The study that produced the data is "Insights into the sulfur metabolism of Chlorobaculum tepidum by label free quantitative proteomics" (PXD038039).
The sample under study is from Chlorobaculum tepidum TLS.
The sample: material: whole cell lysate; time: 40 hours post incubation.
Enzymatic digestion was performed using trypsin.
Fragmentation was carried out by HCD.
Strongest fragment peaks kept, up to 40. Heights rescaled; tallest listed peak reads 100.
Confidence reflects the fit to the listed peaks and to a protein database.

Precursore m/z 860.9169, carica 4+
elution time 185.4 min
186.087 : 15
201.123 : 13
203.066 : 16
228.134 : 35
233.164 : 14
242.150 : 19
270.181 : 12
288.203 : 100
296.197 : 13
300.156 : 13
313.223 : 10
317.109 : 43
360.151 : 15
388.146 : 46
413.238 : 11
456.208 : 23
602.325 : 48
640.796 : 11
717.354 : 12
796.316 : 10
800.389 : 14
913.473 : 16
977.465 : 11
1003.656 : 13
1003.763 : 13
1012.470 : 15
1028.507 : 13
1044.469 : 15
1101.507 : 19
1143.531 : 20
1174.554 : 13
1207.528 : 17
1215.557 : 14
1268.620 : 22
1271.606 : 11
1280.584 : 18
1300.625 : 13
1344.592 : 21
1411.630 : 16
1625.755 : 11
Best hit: SDNALGVALGIEVLHN(deam)FTLMHDDIM(ox)DQADLR
Estimated probability: 60%
Precursor neutral mass: 3439.638 Da
Fragment assignments: 186.087 = internal NA, 203.066 = b2+, 228.134 = internal GVA, 242.150 = internal ALG, 270.181 = internal LGV, 288.203 = y2+, 300.156 = internal GIE, 317.109 = b3+, 360.151 = a4+, 388.146 = b4+, 413.238 = internal LGIE, 602.325 = y5+, 717.354 = y6+, 800.389 = y7-CH4SO+, 913.473 = y8-CH4SO+, 977.465 = y8+, 1028.507 = y9-CH4SO+, 1101.507 = y18++, 1143.531 = y10-CH4SO+, 1207.528 = y10+, 1215.557 = y20++, 1280.584 = y11-CH4SO+, 1344.592 = y11+, 1411.630 = y12-CH4SO+, 1625.755 = y14-CH4SO+